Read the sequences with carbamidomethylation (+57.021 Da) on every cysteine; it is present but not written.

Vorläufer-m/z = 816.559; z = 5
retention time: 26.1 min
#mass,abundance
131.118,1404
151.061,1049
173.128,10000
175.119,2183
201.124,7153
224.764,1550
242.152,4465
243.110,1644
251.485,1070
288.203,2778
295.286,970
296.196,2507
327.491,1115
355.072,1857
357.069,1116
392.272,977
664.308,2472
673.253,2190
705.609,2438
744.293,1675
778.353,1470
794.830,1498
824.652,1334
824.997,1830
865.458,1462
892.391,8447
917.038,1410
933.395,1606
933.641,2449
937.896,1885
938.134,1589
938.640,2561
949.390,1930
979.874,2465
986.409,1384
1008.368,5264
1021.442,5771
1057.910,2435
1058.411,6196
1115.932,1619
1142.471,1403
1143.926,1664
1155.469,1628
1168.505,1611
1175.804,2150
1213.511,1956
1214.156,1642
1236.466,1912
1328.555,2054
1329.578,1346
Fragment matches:
a2 173.128
y7 892.391
b2 201.124
y8 1021.442
y16 2+ 1008.368
int LQ 242.152
y2 288.203
b3-H2O 296.196
y5 664.308
y15 2+ 979.874
y17 2+ 1057.910
y1 175.119
y10 1328.555
y21 2+ 1236.466
y19 2+ 1143.926
int QN 243.110
y9 1168.505
y6 778.353
Proposed peptides:
- LSLQNTAEIQHCLVNAGDVGCGVFECFENNSCEIR, carrying a potassium ion in place of a proton (+37.956 Da) at an undetermined site (tentative, 40%)
Neutral mass: 4077.759 Da

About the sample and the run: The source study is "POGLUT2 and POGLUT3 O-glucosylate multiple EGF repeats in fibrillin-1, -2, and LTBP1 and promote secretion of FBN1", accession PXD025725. The sample was prepared from Homo sapiens. The sample: strain: HEK293T; material: recombinant protein purified from conditioned medium; genotype: wild type; protein: FBN2 C-terminal fragment. Protein digestion was performed with trypsin. Tandem mass spectra were obtained on Q Exactive by means of HCD fragmentation.